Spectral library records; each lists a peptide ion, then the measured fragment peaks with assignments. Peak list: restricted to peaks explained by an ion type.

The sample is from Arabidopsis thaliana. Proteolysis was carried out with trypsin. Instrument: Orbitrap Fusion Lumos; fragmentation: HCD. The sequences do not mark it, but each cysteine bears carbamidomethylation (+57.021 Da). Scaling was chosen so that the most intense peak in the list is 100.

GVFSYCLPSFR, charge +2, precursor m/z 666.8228
- 120.080: 100 [immonium F]
- 129.102: 68 [a2]
- 136.075: 34 [immonium Y]
- 157.097: 14 [b2]
- 175.118: 13 [y1]
- 207.112: 11 [internal-FS-CO]
- 235.107: 13 [internal-FS]
- 304.165: 9 [b3]
- 489.245: 8 [y4-NH3]
- 506.272: 58 [y4]
- 619.355: 28 [y5]
- 779.387: 63 [y6]
- 942.451: 39 [y7]
- 1029.482: 54 [y8]
- 1176.546: 20 [y9]
ID confidence: 99%